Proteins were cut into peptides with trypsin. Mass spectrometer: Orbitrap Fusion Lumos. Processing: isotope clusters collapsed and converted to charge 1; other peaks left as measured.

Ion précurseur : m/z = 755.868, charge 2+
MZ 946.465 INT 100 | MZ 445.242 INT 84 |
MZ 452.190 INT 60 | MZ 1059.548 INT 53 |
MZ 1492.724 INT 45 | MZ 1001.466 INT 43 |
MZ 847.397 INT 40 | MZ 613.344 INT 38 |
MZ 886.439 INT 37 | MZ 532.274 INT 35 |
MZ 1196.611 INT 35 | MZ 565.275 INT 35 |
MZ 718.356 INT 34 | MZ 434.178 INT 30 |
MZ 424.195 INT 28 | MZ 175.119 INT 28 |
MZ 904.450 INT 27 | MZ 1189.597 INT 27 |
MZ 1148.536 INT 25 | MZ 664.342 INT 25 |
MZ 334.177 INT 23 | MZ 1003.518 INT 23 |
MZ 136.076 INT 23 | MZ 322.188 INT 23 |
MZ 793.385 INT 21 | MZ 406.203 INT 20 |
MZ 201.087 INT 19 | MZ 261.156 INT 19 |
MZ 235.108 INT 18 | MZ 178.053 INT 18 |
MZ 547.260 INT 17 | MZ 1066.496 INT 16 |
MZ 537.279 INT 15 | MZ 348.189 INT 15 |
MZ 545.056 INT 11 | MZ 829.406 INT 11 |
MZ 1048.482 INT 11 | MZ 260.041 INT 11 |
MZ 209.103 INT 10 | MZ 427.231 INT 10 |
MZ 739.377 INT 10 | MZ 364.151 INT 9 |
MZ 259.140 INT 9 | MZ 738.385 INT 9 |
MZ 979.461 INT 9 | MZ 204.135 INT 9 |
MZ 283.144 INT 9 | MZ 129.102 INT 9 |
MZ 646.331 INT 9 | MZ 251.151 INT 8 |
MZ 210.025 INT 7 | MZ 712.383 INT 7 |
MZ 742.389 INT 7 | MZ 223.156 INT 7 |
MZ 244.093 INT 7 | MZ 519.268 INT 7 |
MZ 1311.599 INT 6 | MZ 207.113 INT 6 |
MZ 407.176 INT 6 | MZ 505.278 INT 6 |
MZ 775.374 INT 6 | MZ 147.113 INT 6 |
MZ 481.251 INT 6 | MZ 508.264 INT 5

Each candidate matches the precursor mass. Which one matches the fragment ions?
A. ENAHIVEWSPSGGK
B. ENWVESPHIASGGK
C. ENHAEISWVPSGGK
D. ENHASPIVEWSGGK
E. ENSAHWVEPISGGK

ENAHIVEWSPSGGK, listed as A. b and y ions that find a matching peak: 18 for A, 6 for B, 9 for C, 7 for D and 5 for E.

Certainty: 0.99
Annotation: 129.102 = y1-18; 147.113 = y1; 204.135 = y2; 209.103 = internal AH; 223.156 = internal HI-28; 244.093 = b2; 251.151 = internal HI; 261.156 = y3; 322.188 = internal AHI; 348.189 = y4; 424.195 = a4; 427.231 = y5-18; 434.178 = b4-18; 445.242 = y5; 452.190 = b4; 532.274 = y6; 537.279 = a5; 547.260 = b5-18; 565.275 = b5; 646.331 = b6-18; 664.342 = b6; 718.356 = y7; 775.374 = b7-18; 793.385 = b7; 847.397 = y8; 946.465 = y9; 979.461 = b8; 1048.482 = b9-18; 1059.548 = y10; 1066.496 = b9; 1196.611 = y11